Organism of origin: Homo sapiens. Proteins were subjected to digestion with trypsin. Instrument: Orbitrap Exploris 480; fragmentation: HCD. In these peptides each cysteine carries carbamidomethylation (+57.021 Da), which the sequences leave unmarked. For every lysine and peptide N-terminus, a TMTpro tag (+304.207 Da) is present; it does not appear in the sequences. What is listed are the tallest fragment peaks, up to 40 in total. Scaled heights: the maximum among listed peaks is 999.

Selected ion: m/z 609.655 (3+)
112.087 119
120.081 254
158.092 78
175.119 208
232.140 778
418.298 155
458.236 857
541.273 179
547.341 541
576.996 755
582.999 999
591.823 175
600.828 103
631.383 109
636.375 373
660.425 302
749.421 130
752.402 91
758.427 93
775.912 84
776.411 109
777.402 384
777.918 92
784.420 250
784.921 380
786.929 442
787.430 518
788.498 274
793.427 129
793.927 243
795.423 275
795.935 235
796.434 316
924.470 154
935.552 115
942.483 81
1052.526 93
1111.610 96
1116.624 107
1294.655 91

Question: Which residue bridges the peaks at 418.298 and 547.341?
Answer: The gap is 129.043, which matches glutamate (E), residue mass 129.043.

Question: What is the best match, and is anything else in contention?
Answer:
  LELQFPRT(ph)PEGR | 99%

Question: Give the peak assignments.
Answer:
- 112.087: Imm-R-NH3
- 120.081: Imm-F
- 158.092: y_1-NH3+
- 175.119: y_1+
- 232.140: y_2+
- 418.298: b_1+
- 458.236: y_4+
- 541.273: y_5-H3PO4+
- 547.341: b_2+
- 576.996: prec-H3PO4+++
- 591.823: y_10-H3PO4++
- 636.375: b_8-H3PO4++
- 660.425: b_3+
- 749.421: b_10-H3PO4++
- 935.552: b_5+

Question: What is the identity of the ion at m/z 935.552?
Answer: The annotation at m/z 935.552 is b_5+, which stands for the first 5 residues (LELQF), charge 1+.

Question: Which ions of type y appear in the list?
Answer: y1, y2 and y4.